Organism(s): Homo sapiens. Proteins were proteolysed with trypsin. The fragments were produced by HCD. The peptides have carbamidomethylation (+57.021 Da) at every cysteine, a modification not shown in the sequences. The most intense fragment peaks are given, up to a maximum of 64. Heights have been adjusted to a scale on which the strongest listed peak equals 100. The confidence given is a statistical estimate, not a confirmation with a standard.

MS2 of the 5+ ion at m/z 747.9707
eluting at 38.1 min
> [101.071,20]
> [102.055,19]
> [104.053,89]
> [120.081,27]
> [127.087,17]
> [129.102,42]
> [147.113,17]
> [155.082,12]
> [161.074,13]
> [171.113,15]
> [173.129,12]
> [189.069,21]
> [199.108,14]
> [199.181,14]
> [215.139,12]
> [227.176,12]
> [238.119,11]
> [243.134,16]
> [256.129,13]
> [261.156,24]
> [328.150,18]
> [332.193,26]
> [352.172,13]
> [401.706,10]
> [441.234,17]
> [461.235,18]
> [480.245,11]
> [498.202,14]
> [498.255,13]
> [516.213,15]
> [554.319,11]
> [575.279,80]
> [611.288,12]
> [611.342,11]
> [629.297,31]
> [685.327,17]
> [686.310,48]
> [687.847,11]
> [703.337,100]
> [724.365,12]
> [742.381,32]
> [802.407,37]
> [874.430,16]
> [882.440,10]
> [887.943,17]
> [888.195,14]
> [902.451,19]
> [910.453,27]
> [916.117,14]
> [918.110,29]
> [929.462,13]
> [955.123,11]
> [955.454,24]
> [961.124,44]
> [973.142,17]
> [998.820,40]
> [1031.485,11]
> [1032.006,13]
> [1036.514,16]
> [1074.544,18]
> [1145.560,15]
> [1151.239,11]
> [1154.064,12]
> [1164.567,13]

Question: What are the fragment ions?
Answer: 147.11 y1, 261.16 y2, 332.19 y3, 461.24 y4, 575.28 y5, 703.34 y6, 352.17 y6++, 802.41 y7, 401.71 y7++, 1164.57 y11, 874.43 y23+++, 918.11 y24+++, 961.12 y25+++, 998.82 y26+++, 1036.51 y27+++, 189.07 b2, 516.21 b5, 629.30 b6, 742.38 b7, 129.10 y1-H2O, 685.33 y6-H2O, 686.31 y6-NH3, 498.20 b5-H2O, 611.29 b6-H2O, 724.37 b7-H2O, 161.07 a2, 127.09 GP-CO internal, 155.08 GP internal, 171.11 PT-CO internal, 199.11 PT internal, 199.18 LL-CO internal, 215.14 EL-CO internal, 227.18 LL internal, 238.12 GPT-H2O internal, 243.13 EL internal, 256.13 GPT internal, 328.15 PTE internal, 441.23 PTEL internal, 554.32 PTELL internal, 101.07 imm. Q, 102.06 imm. E, 104.05 imm. M, 120.08 imm. F

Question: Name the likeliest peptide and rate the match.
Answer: MGPTELLIEMEDWKGDKVKAHYGGFTVQNEANK
ID confidence: very strong

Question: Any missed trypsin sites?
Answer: No cut occurred after K14, K17 and K19, so the count is 3.

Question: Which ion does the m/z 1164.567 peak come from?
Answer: The peak at m/z 1164.567 is assigned to y11, which represents the last 11 residues (GGFTVQNEANK), charge 1+.